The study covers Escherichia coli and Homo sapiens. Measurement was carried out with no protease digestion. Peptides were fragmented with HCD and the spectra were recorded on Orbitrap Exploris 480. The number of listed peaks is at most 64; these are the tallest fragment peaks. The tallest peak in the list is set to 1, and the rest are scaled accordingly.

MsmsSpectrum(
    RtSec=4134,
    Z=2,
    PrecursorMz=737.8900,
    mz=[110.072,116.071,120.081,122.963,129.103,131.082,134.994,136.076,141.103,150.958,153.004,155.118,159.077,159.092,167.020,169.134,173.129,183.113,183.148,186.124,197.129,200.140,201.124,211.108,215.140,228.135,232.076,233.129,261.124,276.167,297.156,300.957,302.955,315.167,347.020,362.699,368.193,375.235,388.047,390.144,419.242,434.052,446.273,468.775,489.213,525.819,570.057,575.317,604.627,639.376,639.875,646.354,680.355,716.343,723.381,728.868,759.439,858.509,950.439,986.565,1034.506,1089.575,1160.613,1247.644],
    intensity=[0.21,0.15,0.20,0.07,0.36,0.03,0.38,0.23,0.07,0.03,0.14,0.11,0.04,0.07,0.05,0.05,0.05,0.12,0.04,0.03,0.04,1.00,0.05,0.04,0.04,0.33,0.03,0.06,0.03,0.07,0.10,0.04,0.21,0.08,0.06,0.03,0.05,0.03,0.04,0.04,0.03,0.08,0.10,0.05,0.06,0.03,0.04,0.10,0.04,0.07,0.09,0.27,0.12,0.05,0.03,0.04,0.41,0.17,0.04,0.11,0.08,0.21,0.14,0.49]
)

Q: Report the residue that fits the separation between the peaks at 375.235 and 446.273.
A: The interval measures 71.038 and matches alanine (A), residue mass 71.037.

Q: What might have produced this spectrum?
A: NISACQVIAEAVRT
Confidence: 99%

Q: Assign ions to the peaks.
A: 200.140: a2+, 1247.644: y12+, 759.439: y7+, 228.135: b2+, 646.354: y6+, 1089.575: y10+, 858.509: y8+, 1160.613: y11+, 183.113: IS-H2O internal, 986.565: y9+, 446.273: y4+, 297.156: b3-H2O+, 575.317: y5+, 315.167: b3+, 276.167: y2+, 489.213: b5+, 368.193: b4-H2O+, 201.124: IS internal, 173.129: IS-CO internal, 716.343: b7+, 159.077: SA internal, 390.144: SACQ internal, 211.108: b2-NH3+, 375.235: y3+, 232.076: CQ internal, 131.082: SA-CO internal

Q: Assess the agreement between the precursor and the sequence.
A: With a calculated m/z of 737.8878, the error comes to +3.0 ppm.

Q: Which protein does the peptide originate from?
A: T-complex protein 1 subunit eta (CCT7, Q99832, Homo sapiens), residues 25 to 38.

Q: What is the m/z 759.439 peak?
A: The peak at m/z 759.439 comes from y7+, that is, the last 7 residues (IAEAVRT), charge 1+.

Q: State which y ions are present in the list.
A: y2, y3, y4, y5, y6, y7, y8, y9, y10, y11 and y12.